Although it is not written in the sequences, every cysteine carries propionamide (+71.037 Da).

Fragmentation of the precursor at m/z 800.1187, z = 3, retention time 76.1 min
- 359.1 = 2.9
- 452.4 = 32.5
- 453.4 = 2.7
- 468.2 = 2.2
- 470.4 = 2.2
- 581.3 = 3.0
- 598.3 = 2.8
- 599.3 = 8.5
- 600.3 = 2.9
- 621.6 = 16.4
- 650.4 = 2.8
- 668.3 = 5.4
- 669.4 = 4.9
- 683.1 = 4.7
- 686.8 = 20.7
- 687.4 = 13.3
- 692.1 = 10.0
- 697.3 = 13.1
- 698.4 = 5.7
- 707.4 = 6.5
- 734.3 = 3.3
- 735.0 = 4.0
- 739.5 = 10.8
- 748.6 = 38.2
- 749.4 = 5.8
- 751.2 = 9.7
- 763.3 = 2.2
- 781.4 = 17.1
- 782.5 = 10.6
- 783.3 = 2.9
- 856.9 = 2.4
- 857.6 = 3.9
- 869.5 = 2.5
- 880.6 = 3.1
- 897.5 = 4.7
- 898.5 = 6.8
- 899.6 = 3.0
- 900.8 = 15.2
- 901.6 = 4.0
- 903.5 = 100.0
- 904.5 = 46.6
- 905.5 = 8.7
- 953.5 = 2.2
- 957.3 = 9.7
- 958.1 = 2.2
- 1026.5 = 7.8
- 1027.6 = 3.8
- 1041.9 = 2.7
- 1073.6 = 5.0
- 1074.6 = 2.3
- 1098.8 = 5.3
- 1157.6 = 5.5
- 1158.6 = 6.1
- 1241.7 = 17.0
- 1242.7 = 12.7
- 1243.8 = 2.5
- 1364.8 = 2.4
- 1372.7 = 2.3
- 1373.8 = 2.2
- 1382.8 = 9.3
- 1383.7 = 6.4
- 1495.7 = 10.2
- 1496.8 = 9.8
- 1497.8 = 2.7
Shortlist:
  GLDSLLSIVQMPAGIPVATFAIGK (90%)
PTMs: none; Formula: C110H184N26O31S; Error: +0.0 ppm; Share of listed intensity explained: 79%; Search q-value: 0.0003; Stretches of unproven order: G1-L5, I8-V9, P12-A13, P16-V17, A18-K24
Assignments: 452.4 y9++, 468.2 b5-H2O, 581.3 b6-H2O, 599.3 b6, 600.3 b6 isotope, 621.6 y13++, 668.3 b7-H2O, 686.8 y14++, 692.1 b14++, 707.4 y7, 739.5 b15-H2O++, 748.6 b15++, 751.2 y15++, 781.4 b8-H2O, 782.5 b8-H2O isotope, 856.9 y17++, 898.5 b9, 899.6 b9 isotope, 900.8 y18++, 903.5 y9, 904.5 y9 isotope, 957.3 y19++, 1026.5 b10, 1027.6 b10 isotope, 1073.6 y11, 1074.6 y11 isotope, 1157.6 b11, 1241.7 y13, 1242.7 y13 isotope, 1364.8 b14-H2O, 1372.7 y14, 1373.8 y14 isotope, 1382.8 b14, 1383.7 b14 isotope, 1495.7 b15, 1496.8 b15 isotope

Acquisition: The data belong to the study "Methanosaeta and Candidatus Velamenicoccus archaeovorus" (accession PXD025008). Recorded for this sample: run type: fraction series; organism: Methanosaeta and Candidatus Velamenicoccus archaeovorus (enrichment culture); material: cells; medium: methanogenic medium with limonene as carbon source; fraction: gel slice 10. Cleaved with trypsin. Mass spectrometer LTQ Orbitrap Velos, fragmentation CID. Fragment m/z values are accurate only to about 0.5.